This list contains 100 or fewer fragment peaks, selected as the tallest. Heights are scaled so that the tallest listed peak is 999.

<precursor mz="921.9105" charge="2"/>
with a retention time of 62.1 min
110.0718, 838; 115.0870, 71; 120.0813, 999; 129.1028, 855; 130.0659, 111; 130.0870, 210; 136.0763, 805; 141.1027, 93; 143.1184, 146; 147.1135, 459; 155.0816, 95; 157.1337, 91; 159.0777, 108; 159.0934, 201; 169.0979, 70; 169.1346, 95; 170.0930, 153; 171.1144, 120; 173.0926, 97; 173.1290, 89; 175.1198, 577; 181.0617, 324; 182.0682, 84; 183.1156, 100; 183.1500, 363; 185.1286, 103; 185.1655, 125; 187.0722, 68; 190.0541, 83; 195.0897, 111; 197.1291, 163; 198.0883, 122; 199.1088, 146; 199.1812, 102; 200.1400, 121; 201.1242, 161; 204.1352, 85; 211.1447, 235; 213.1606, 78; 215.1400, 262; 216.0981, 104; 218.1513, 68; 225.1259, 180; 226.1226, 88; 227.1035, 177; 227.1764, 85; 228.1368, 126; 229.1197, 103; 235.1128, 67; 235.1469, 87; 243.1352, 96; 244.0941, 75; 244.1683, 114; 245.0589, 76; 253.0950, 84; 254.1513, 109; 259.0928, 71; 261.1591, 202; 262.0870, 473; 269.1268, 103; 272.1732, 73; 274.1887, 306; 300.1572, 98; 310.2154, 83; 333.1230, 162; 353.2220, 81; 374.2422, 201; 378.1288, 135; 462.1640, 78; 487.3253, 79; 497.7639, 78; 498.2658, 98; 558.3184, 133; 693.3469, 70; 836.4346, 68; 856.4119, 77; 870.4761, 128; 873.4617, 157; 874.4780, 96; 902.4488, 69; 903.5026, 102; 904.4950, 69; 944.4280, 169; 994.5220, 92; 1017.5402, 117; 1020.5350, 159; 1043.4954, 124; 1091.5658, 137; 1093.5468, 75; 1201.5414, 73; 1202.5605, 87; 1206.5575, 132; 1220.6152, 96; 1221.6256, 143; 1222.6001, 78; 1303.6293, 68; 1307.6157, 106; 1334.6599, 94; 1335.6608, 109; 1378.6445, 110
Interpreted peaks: F immonium = 120.0813, H immonium = 110.0718, y1 = 175.1198, y8 = 1020.5350, y7 = 873.4617, y10 isotope = 1221.6256, y9 = 1091.5658, b3 = 378.1288, y4 = 558.3184, y11 isotope = 1335.6608, y10 = 1220.6152, y11 = 1334.6599, a2 = 235.1128
Plausible peptides:
* FDDMNEAFSLDHVFR (firm, 98%)
Mods: none
Formula: C82H115N21O26S
Calculated monoisotopic mass: 1841.8043 Da
Cleavages seen: 8 of 14
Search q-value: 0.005
Observed mass: 1841.806 Da
Residues whose order the peaks leave open: F1-D3, S9-D11, H12-F14

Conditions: The proteins underwent trypsin digestion. The spectra were recorded with HCD fragmentation.